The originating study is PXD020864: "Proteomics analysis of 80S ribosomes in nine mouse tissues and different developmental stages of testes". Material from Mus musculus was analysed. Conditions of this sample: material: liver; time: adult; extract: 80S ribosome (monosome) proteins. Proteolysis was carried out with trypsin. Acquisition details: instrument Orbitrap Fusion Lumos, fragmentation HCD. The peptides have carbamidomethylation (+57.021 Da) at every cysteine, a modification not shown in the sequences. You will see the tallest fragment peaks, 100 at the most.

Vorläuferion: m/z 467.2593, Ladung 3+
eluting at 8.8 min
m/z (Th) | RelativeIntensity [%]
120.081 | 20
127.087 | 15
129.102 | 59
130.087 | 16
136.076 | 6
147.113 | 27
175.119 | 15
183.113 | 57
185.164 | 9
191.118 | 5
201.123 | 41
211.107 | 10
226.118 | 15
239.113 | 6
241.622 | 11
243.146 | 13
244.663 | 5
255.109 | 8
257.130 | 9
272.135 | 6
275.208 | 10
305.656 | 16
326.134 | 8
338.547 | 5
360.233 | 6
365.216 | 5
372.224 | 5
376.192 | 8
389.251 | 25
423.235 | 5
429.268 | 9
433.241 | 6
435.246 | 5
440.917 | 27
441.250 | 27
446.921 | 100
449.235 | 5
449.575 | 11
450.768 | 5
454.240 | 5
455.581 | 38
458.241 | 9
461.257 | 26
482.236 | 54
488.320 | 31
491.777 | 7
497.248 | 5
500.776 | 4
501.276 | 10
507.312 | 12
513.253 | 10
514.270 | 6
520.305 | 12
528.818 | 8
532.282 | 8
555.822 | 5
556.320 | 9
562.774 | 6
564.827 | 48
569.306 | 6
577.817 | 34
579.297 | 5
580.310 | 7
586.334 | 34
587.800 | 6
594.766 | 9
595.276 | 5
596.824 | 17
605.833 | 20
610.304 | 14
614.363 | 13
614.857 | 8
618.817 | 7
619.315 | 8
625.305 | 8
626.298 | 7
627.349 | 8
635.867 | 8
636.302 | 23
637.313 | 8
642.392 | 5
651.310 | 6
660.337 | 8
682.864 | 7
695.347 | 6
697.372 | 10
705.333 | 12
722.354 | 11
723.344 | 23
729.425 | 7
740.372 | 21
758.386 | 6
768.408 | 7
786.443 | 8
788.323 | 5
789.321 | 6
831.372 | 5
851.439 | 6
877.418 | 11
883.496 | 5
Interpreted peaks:
mz,ion
129.102,y1-H2O
130.087,y1-NH3
147.113,y1
201.123,a2
211.107,b2-H2O
241.622,b4-H2O++
244.663,y4++
275.208,y2
326.134,b3-H2O
365.216,y6-NH3++
372.224,y3-NH3
389.251,y3
450.768,y8++
461.257,prec-H2O+++
482.236,b4-H2O
488.320,y4
520.305,y9-NH3++
528.818,y9++
577.817,y10-NH3++
586.334,y10++
618.817,b11-NH3++
619.315,b11-NH3++ isotope
627.349,y11-NH3++
635.867,y11++
642.392,y5-NH3
723.344,b7-H2O
729.425,y6-NH3
786.443,y7-NH3
883.496,y8-NH3
Possible identities:
1) EVDRPGSK[+43.0058]VNKK: very likely
PTMs: carbamylation on K8
Mass error: -1.3 ppm
Intensity explained: 36%
Neutral mass: 1398.756 Da
Stretches of unproven order: P5-K8